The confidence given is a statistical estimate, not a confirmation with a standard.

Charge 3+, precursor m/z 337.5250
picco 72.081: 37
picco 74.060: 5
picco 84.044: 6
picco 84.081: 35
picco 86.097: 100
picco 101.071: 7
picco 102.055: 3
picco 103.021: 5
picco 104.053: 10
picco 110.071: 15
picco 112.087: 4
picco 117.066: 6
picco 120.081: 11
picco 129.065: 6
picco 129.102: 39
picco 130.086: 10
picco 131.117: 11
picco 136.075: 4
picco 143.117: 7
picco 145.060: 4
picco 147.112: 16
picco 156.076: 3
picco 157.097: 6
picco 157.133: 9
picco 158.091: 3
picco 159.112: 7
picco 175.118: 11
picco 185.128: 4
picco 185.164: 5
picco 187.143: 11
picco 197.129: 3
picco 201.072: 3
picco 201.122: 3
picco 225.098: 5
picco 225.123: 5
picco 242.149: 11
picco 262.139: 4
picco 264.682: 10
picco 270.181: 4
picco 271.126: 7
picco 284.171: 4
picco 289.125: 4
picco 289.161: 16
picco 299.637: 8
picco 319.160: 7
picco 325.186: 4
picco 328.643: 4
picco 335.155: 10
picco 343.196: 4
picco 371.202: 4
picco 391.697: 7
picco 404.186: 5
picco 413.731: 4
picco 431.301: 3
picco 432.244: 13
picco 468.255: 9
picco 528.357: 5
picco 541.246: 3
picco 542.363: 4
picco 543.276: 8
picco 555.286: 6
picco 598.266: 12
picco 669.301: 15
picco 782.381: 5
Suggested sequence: LQTLSPSHK (prob. 99%)
PTMs: none | Calculated mass: 1009.5556 Da | Intensity explained: 45% | Bonds covered: 7 of 8 | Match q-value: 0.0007 | Source protein: Zinc finger C2HC domain-containing protein 1A (ZC2HC1A, F7G6Q9) | Protein's organism: Macaca mulatta | Residues whose order the peaks leave open: L1-Q2
Peak identities:
picco 72.081: 37 ?
picco 74.060: 5 y1++
picco 84.044: 6 Imm-Q-NH3
picco 84.081: 35 Imm-K-NH3
picco 86.097: 100 Imm-L/I
picco 101.071: 7 Imm-Q
picco 102.055: 3 ?
picco 103.021: 5 ?
picco 104.053: 10 ?
picco 110.071: 15 Imm-H
picco 112.087: 4 ?
picco 117.066: 6 ?
picco 120.081: 11 ?
picco 129.065: 6 ?
picco 129.102: 39 y1-H2O
picco 130.086: 10 y1-NH3
picco 131.117: 11 ?
picco 136.075: 4 ?
picco 143.117: 7 ?
picco 145.060: 4 ?
picco 147.112: 16 y1
picco 156.076: 3 ?
picco 157.097: 6 ?
picco 157.133: 9 ?
picco 158.091: 3 ?
picco 159.112: 7 ?
picco 175.118: 11 ?
picco 185.128: 4 ?
picco 185.164: 5 ?
picco 187.143: 11 ?
picco 197.129: 3 ?
picco 201.072: 3 ?
picco 201.122: 3 ?
picco 225.098: 5 ?
picco 225.123: 5 b2-NH3
picco 242.149: 11 b2
picco 262.139: 4 ?
picco 264.682: 10 ?
picco 270.181: 4 ?
picco 271.126: 7 ?
picco 284.171: 4 y2
picco 289.125: 4 ?
picco 289.161: 16 ?
picco 299.637: 8 ?
picco 319.160: 7 ?
picco 325.186: 4 b3-H2O
picco 328.643: 4 ?
picco 335.155: 10 ?
picco 343.196: 4 b3
picco 371.202: 4 y3
picco 391.697: 7 ?
picco 404.186: 5 ?
picco 413.731: 4 ?
picco 431.301: 3 ?
picco 432.244: 13 ?
picco 468.255: 9 y4
picco 528.357: 5 ?
picco 541.246: 3 ?
picco 542.363: 4 ?
picco 543.276: 8 ?
picco 555.286: 6 y5
picco 598.266: 12 ?
picco 669.301: 15 ?
picco 782.381: 5 ?
Looks chimeric with: AGVLAGHDNR, 3+, precursor 337.18. Ions: 129.07 b2, 175.12 y1, 289.16 y2, 404.19 y3, 541.25 y4, 598.27 y5, 669.30 y6

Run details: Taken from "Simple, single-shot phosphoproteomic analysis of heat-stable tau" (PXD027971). Species listed for the study: Macaca mulatta and Rattus norvegicus. The sample: material: dorsolateral prefrontal cortex; time: 28.6 years of age; age group: aged; extract: heat-stable fraction, total lysate (unenriched). The sample was digested using trypsin. The instrument in this experiment was Q Exactive.